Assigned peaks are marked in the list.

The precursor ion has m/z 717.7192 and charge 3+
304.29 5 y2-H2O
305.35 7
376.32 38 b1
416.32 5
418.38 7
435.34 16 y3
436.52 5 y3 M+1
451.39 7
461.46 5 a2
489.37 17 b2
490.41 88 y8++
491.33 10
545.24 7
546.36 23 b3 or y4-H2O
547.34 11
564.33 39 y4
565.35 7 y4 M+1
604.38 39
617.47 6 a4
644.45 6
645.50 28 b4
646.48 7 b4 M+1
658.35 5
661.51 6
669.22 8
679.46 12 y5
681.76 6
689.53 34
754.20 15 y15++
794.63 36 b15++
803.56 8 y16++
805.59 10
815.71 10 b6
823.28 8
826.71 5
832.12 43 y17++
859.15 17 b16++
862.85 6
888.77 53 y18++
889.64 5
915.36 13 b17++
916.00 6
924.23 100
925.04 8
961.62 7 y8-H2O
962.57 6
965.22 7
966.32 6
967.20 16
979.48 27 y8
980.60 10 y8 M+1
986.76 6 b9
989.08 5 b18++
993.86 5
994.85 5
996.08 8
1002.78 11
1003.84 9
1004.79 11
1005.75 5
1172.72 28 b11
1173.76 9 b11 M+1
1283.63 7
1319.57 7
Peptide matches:
#1 (+304.21)-ALGVAVGGGADGSRDELFR (near certain, 99%)
Mods: an iTRAQ 8-plex tag on the N-terminus
Intensity explained: 59%
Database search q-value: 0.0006
Source protein: Syntaxin-18 (Stx18, Q68FW4)

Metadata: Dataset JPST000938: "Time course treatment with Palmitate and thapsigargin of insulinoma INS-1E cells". The biological source of the sample is Rattus rattus. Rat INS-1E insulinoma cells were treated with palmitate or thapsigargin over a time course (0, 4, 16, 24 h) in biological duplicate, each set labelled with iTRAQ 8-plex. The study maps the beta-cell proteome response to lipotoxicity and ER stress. Experimental condition: material: INS-1E insulinoma cells; strain: INS-1E. Peptides were generated by digestion with trypsin. Mass spectrometer LTQ Orbitrap Velos, fragmentation CID. The fragment scans are low resolution (about ±0.5 m/z).